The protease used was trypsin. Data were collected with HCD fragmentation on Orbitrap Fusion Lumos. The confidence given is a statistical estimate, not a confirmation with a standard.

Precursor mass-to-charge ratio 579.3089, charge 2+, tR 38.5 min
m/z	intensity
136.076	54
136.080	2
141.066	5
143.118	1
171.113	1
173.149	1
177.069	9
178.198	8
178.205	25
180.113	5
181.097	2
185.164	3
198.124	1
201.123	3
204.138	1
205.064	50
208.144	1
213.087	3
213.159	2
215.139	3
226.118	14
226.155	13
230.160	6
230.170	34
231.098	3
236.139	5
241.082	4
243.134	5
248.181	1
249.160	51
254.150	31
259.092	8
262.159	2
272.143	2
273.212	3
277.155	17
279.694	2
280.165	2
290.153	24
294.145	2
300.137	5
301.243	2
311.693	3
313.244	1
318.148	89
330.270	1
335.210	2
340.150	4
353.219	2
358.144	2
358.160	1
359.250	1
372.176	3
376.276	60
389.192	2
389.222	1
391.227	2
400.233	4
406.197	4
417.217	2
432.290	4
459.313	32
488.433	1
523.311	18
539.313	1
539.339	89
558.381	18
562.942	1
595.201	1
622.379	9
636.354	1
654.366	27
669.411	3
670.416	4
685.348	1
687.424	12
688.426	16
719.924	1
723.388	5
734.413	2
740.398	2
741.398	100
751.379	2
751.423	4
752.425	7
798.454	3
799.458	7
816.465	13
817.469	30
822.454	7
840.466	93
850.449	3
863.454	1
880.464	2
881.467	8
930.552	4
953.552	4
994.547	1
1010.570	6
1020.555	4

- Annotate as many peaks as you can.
  376.276 is y1; 539.339 is y2; 654.366 is y3; 741.398 is y4; 840.466 is y5; 953.552 is y6; 1010.570 is y7; 205.064 is b2; 318.148 is b3; 417.217 is b4; 359.250 is y1-17; 636.354 is y3-18; 723.388 is y4-18; 822.454 is y5-18; 141.066 is b2-64; 254.150 is b3-64; 300.137 is b3-18; 353.219 is b4-64; 177.069 is a2; 290.153 is a3; 389.222 is a4; 143.118 is internal-GI-28; 171.113 is internal-GI; 185.164 is internal-IV-28; 213.159 is internal-IV; 136.076 is imm Y; 230.170 is whole tag

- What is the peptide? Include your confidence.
  M(ox)GIVSDYK(tmt)
Confidence: 0.99

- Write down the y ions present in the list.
  y1, y2, y3, y4, y5, y6 and y7.

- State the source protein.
  Ubiquitin-like modifier-activating enzyme 5 (Uba5, Q8VE47), residues 60 to 67.

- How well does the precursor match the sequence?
  The m/z should be 579.3073 in theory, so the error is +2.7 ppm.